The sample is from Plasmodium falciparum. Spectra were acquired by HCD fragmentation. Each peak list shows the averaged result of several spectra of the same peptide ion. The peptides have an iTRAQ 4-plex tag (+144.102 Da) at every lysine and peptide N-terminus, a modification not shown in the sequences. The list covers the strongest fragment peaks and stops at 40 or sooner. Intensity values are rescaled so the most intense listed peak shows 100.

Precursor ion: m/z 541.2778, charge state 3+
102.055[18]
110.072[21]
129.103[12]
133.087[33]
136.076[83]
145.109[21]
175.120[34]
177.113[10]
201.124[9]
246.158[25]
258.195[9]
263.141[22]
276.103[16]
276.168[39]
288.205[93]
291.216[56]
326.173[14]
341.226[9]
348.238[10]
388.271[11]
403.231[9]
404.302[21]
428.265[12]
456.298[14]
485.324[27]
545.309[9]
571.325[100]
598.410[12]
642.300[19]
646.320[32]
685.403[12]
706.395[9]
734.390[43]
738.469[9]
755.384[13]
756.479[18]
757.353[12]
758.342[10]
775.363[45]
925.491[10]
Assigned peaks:
mz,ion
175.120,y(1)
288.205,y(2)
403.231,y(3)
646.320,y(5)
775.363,y(6)
246.158,b(1)
456.298,b(3)
571.325,b(4)
734.390,b(5)
757.353,y(6)-H2O
758.342,y(6)-NH3
706.395,a(5)
326.173,internal PLD
102.055,E immonium
136.076,Y immonium
145.109,tag ion
Leading candidate: TPLDYIENEDIR - 99%
Molecular formula: C68[13C]3H112N17[15N]O25
Calculated mass: 1620.8117 Da
Residues whose order the peaks leave open: P2-L3, N8-E9